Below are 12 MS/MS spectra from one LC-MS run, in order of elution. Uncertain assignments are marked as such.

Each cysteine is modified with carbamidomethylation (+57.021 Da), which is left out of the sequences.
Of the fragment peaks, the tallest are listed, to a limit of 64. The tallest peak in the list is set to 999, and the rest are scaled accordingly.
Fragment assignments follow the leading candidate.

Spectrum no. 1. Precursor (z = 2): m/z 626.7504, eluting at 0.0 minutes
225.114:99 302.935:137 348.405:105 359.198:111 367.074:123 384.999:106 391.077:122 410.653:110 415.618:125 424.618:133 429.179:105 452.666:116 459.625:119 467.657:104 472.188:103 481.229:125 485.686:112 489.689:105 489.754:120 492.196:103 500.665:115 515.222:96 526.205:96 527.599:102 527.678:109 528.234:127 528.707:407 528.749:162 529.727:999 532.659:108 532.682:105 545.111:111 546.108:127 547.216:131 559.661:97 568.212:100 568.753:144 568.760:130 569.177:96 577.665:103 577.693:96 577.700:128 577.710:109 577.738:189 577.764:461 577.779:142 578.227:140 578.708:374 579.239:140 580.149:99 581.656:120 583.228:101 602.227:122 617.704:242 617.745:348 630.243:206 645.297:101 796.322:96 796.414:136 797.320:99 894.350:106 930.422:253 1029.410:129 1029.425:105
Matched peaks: 359.198 is y3; 526.205 is y4; 797.320 is y7; 583.228 is y11++; 630.243 is b7; 930.422 is y10-H3PO4; 796.322 is b9-H3PO4; 577.764 is precursor-H3PO4++; 617.745 is precursor-H2O++
Sequences that fit:
  SHSGSSSPS(+79.97)PSR (prob. 0.90)
Modifications: phosphorylation on S9; Monoisotopic mass: 1251.4881 Da; Cleavages seen: 5 of 11; From protein: Serine/arginine repetitive matrix protein 2 (SRRM2, Q9UQ35); Protein positions: 929-940

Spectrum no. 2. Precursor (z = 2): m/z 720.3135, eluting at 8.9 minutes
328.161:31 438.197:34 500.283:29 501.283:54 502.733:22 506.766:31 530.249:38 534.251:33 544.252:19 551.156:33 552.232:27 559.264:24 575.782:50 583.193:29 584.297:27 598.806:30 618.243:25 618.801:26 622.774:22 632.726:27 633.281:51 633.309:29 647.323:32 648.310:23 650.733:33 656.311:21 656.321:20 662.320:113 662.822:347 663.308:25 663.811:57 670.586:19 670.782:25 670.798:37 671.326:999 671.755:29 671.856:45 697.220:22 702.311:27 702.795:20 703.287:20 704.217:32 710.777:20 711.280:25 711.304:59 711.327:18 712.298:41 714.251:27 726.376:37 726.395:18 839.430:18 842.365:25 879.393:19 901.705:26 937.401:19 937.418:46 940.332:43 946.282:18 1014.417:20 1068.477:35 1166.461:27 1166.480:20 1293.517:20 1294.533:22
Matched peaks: 500.283 is y4; 726.376 is y6; 633.281 is y10++; 714.251 is b6; 940.332 is b8; 1293.517 is b11; 584.297 is y10-H3PO4++; 697.220 is b6-NH3; 842.365 is b8-H3PO4; 534.251 is b10-H3PO4++; 671.326 is precursor-H3PO4++; 711.304 is precursor-H2O++
Sequences that fit:
  SSS(+79.97)SERPEPQQK (prob. 0.50)
  SSSS(+79.97)ERPEPQQK (prob. 0.35)
The peaks do not settle the modification site.
From protein: SRSF protein kinase 2 (SRPK2, P78362); Protein positions: 8-19

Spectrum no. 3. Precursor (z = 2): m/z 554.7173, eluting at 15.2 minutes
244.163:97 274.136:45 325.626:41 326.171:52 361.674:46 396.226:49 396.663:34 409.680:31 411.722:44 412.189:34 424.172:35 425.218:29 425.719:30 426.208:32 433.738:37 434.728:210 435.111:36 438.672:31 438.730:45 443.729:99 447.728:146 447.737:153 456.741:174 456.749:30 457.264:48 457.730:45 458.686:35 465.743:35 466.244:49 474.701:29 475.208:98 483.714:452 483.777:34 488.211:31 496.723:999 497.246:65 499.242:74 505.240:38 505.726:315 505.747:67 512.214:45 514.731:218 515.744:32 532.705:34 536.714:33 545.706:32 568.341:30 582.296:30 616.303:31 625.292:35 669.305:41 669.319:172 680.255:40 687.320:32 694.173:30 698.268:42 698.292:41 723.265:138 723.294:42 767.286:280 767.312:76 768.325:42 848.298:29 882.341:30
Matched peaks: 244.163 is y2; 512.214 is y4; 698.292 is y5; 698.268 is b5; 767.312 is y6-H3PO4; 499.242 is b4-H3PO4; 680.255 is b5-H2O; 767.286 is b6-H3PO4; 505.726 is precursor-H3PO4++; 545.706 is precursor-H2O++
Sequences that fit:
  SRS(+79.97)WTS(+79.97)PK (prob. 0.50)
  S(+79.97)RSWTS(+79.97)PK (prob. 0.45)
The peaks do not settle the modification site.
From protein: Serine/arginine-rich splicing factor 10 (SRSF10, O75494); Protein positions: 251-258

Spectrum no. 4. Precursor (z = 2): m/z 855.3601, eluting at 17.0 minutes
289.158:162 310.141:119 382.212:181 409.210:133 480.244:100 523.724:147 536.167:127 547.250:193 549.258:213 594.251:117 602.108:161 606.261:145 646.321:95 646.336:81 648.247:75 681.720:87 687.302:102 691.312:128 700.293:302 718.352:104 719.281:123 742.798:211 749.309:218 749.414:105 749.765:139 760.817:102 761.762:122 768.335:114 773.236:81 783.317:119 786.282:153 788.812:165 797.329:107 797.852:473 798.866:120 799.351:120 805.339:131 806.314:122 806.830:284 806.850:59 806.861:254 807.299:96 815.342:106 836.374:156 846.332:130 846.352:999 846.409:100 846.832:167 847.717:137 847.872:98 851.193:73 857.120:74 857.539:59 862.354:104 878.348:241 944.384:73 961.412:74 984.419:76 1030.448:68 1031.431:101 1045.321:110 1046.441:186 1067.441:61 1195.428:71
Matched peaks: 289.158 is y2; 547.250 is y4; 749.309 is y6; 878.348 is y7; 1046.441 is y9; 523.724 is y9++; 742.798 is y13++; 961.412 is b9; 1195.428 is y10-H2O; 310.141 is b3-NH3; 409.210 is b4-NH3; 480.244 is b5-NH3; 815.342 is b8-NH3; 944.384 is b9-NH3; 846.352 is precursor-H2O++; 846.832 is precursor-NH3++
Sequences that fit:
  QPTVAS(+79.97)PAESDEENR (prob. 0.90)
Modifications: phosphorylation on S6; Monoisotopic mass: 1708.6941 Da; Cleavages seen: 6 of 14; From protein: DNA-binding protein SATB1 (SATB1, Q01826); Protein positions: 628-642

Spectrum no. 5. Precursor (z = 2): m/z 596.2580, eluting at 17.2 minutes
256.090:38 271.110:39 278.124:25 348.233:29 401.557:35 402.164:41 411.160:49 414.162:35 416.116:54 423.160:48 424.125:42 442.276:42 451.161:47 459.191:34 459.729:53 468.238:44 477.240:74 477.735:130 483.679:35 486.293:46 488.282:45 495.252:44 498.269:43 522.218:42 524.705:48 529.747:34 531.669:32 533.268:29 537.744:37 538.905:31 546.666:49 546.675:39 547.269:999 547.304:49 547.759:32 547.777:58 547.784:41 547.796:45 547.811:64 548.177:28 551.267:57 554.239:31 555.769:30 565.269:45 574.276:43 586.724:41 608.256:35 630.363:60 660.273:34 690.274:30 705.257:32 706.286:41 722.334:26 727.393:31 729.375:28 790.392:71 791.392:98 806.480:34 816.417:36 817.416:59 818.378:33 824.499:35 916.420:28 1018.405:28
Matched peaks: 486.293 is y4; 729.375 is y6; 816.417 is y7; 477.240 is y8++; 468.238 is y8-H2O++; 278.124 is b3-H3PO4; 818.378 is b8-H3PO4; 547.269 is precursor-H3PO4++
Sequences that fit:
  S(+79.97)AHSENPLEK (prob. 0.98)
Modifications: phosphorylation on S1; Monoisotopic mass: 1190.4969 Da; Cleavages seen: 4 of 9; From protein: Centriole and centriolar satellite protein OFD1 (OFD1, O75665); Protein positions: 951-960

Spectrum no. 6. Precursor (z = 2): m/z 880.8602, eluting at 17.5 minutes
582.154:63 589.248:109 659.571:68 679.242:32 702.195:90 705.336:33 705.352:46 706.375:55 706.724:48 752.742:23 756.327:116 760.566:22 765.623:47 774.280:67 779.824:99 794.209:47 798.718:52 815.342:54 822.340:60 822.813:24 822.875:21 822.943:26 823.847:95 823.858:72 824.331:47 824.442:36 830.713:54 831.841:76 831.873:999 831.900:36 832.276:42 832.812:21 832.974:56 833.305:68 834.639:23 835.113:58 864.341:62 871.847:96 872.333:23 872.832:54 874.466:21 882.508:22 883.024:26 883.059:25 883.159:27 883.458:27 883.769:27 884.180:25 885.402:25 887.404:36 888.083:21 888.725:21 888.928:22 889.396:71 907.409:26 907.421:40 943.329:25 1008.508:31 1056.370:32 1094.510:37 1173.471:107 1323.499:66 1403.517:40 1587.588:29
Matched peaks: 705.352 is y7; 907.409 is y9; 1173.471 is y11; 779.824 is y15++; 1056.370 is b10; 889.396 is y9-H2O; 756.327 is b8-H3PO4; 831.873 is precursor-H3PO4++; 871.847 is precursor-H2O++; 872.333 is precursor-NH3++
Sequences that fit:
  DSGRGDS(+79.97)VSDSGSDALR (prob. 0.80)
  DSGRGDSVS(+79.97)DSGSDALR (prob. 0.10)
The peaks do not settle the modification site.
From protein: Programmed cell death protein 4 (PDCD4, Q53EL6); Protein positions: 70-86

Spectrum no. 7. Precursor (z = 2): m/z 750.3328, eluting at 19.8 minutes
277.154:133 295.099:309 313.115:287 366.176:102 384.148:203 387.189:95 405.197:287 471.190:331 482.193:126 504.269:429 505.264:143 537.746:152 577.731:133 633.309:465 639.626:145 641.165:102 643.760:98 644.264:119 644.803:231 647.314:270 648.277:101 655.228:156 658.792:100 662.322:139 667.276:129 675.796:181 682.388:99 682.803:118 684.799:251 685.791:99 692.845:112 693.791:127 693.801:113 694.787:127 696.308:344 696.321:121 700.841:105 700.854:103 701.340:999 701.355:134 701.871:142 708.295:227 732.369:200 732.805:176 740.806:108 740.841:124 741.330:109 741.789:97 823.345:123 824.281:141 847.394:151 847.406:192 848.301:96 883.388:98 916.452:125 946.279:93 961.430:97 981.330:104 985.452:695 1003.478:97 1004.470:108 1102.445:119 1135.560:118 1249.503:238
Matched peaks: 1249.503 is y12; 693.791 is y13++; 366.176 is b3; 277.154 is y2-NH3; 644.803 is y13-H3PO4++; 701.340 is precursor-H3PO4++; 741.330 is precursor-H2O++
Sequences that fit:
  LHDS(+79.97)SGSQVGTGFK (prob. 0.20)
  LHDSS(+79.97)GSQVGTGFK (prob. 0.15)
  LHDSSGS(+79.97)QVGTGFK (prob. 0.15)
  LHDSSGSQVGT(+79.97)GFK (prob. 0.05)
The peaks do not settle the modification site.

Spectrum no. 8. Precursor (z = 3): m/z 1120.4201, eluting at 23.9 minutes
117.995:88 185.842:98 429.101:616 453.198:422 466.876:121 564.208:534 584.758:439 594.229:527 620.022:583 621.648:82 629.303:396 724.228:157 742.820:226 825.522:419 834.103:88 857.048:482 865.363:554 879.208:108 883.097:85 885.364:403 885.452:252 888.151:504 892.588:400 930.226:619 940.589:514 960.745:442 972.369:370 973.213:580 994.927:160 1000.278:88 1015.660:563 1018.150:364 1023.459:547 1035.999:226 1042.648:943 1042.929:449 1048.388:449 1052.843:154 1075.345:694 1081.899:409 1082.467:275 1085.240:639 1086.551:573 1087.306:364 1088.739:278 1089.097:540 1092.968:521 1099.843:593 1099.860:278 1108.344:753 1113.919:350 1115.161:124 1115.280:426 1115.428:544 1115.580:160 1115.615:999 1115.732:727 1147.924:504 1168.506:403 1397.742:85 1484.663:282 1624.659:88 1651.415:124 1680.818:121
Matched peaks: 885.364 is y7; 1168.506 is y10; 584.758 is y10++; 1484.663 is y13; 742.820 is y13++; 865.363 is y15++; 1000.278 is b9
Sequences that fit:
  S(+79.97)SSGNENDEQDSDNANMSTQSPVSSEEYDR (prob. 0.25)
  SSS(+79.97)GNENDEQDSDNANMSTQSPVSSEEYDR (prob. 0.15)
  SS(+79.97)SGNENDEQDSDNANMSTQSPVSSEEYDR (prob. 0.15)
The peaks do not settle the modification site.

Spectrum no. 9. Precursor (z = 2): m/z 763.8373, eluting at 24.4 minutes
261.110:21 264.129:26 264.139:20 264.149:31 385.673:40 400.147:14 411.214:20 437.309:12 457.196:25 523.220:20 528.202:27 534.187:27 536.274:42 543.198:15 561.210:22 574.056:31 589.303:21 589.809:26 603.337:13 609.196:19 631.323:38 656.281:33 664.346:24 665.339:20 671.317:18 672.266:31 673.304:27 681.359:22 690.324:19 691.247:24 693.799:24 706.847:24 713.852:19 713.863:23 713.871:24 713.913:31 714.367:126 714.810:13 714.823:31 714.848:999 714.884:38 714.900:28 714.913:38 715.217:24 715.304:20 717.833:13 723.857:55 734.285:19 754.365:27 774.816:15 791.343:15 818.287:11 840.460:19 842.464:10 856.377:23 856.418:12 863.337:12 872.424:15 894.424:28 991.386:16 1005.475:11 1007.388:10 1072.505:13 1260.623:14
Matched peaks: 536.274 is y4; 664.346 is y5; 589.303 is y9++; 734.285 is b6; 863.337 is b7; 991.386 is b8; 523.220 is b5-H3PO4; 714.848 is precursor-H3PO4++; 589.809 is y9++ 13C
Sequences that fit:
  (-17.03)-QAS(+79.97)RDLEQPTYR (prob. 0.90)
Modifications: cyclisation to pyroglutamate on the N-terminus and phosphorylation on S3; Monoisotopic mass: 1525.6562 Da; Cleavages seen: 4 of 11; From protein: Tight junction protein 1 (TJP1, Q07157); Protein positions: 1049-1060

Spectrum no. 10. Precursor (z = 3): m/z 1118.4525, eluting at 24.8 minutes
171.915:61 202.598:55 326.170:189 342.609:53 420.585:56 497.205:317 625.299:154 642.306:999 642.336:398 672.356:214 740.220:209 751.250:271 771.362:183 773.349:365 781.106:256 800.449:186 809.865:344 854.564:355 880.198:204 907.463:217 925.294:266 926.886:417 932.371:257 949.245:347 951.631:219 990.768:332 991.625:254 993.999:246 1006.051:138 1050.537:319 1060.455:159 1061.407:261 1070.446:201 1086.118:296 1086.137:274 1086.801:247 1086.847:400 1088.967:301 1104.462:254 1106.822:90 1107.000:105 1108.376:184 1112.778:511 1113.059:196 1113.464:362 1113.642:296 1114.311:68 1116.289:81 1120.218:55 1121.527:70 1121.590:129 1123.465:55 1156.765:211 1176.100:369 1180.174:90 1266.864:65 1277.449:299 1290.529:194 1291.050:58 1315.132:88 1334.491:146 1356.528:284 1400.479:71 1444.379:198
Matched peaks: 642.306 is y6; 1277.449 is y22++; 672.356 is b7; 800.449 is b8; 1113.464 is b21++; 1356.528 is b24++; 326.170 is b3-H2O; 1104.462 is b21-H2O++; 1112.778 is precursor-NH3+++
Sequences that fit:
  ITETGAVKPTGECSGEQS(+79.97)PDTNY(+79.97)EPPGEDK (prob. 0.20)
  ITETGAVKPTGECS(+79.97)GEQS(+79.97)PDTNYEPPGEDK (prob. 0.15)
  ITETGAVKPTGECSGEQS(+79.97)PDT(+79.97)NYEPPGEDK (prob. 0.10)
  ITETGAVKPT(+79.97)GECSGEQS(+79.97)PDTNYEPPGEDK (prob. 0.05)
The peaks do not settle the modification site.

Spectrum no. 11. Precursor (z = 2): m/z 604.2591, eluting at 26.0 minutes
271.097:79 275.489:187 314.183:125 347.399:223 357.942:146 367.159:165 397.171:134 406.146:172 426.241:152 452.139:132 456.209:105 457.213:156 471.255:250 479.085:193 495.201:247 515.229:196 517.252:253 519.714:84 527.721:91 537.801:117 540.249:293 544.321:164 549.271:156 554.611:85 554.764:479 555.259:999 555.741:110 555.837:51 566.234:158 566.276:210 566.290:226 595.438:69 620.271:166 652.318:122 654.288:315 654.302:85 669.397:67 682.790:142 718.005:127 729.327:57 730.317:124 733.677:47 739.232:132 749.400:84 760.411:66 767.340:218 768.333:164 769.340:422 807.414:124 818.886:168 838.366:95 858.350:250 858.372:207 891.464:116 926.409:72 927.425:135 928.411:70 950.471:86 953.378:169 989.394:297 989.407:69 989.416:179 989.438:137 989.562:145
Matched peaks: 555.259 is y4; 729.327 is y6; 858.350 is y7; 989.407 is y8; 495.201 is y8++; 566.234 is b5; 544.321 is y5-H3PO4
Sequences that fit:
  AFMESSS(+79.97)LQK (prob. 0.55)
  AFMESS(+79.97)SLQK (prob. 0.35)
  AFMES(+79.97)SSLQK (prob. 0.10)
The peaks do not settle the modification site.
From protein: Tectonic-like complex member MKS1 (MKS1, Q9NXB0); Protein positions: 498-507

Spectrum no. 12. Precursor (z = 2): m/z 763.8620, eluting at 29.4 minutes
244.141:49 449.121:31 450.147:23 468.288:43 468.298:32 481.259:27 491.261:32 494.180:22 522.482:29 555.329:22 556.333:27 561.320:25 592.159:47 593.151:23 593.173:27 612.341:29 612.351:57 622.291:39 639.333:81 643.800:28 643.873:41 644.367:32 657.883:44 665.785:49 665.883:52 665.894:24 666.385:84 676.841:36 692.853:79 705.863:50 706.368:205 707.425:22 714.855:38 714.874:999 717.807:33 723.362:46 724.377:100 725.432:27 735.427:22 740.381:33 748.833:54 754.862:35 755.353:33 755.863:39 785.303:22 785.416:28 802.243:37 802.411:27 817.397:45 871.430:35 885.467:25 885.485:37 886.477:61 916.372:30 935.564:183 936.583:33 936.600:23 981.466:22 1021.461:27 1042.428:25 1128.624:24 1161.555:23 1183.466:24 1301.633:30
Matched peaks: 468.298 is y4; 555.329 is y5; 612.351 is y6; 725.432 is y7; 935.564 is y9; 468.288 is y9++; 592.159 is b4; 707.425 is y7-H2O; 494.180 is b4-H3PO4; 817.397 is b7-H3PO4; 714.874 is precursor-H3PO4++; 754.862 is precursor-H2O++; 755.353 is precursor-NH3++
Sequences that fit:
  RS(+79.97)TS(+79.97)PIIGSPPVR (prob. 0.60)
  RST(+79.97)S(+79.97)PIIGSPPVR (prob. 0.25)
The peaks do not settle the modification site.
From protein: Protein PAT1 homolog 1 (PATL1, Q86TB9); Protein positions: 176-188

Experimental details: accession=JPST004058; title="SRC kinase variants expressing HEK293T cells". Sample source (organism): Homo sapiens. Protease: trypsin.